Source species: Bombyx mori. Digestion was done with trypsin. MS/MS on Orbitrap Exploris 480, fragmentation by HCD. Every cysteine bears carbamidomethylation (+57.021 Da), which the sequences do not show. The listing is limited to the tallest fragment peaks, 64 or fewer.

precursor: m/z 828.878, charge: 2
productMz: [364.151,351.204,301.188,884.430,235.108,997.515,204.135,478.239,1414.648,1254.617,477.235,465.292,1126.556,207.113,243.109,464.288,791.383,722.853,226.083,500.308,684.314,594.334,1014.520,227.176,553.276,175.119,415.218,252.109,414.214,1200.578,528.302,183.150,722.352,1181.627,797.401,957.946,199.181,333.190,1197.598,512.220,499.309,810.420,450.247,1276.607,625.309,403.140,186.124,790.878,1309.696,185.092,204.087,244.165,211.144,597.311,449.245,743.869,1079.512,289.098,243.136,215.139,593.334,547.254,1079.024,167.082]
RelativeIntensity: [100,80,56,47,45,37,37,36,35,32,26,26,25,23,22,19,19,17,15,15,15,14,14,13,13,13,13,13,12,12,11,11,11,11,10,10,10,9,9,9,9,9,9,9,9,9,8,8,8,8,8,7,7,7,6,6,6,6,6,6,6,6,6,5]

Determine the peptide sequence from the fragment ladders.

The uncharged mass of the precursor at m/z 828.878 (2+) is 1655.741 Da.

Reading from the C-terminal end, the y series starts at water plus a proton (19.018):
y1 175.119: +156.101 = R
y3 333.190: +158.071 = possibly A + S, or G + T
y5 553.276: +220.086 = possibly G + Y
y6 684.314: +131.038 = M
y7 797.401: +113.087 = L/I
y8 884.430: +87.029 = S
y9 997.515: +113.085 = L/I
y10 1126.556: +129.041 = E
y11 1197.598: +71.042 = A
y12 1254.617: +57.019 = G
y13 1414.648: +160.031 = C(+57.02)
From the last y ion to the whole peptide (MH+): 242.10 = possibly N + Q

Start at 1.007 (a proton) and follow the b series from the N-terminus:
b2 243.109: +242.102 = possibly N + Q
b3 403.140: +160.031 = C(+57.02)

These steps get as far as <242.102>CGAELSLM<220.086><158.071>R, leaving the gaps open. L stands for leucine or isoleucine, which have the same mass.

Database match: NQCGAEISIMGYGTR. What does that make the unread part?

Gap 242.102 -> NQ (242.102)
Gap 220.086 -> GY (220.085)
Gap 158.071 -> GT (158.069)
The peptide's calculated mass is 1655.740 Da.

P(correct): 99%
Fragment assignments:
ion	m/z
y1	175.119
y3	333.190
y5	553.276
y6	684.314
y7	797.401
y8	884.430
y9	997.515
y10	1126.556
y11	1197.598
y12	1254.617
y13	1414.648
b2	243.109
b3	403.140
y4-18	478.239
b2-17	226.083
int(CGA)	289.098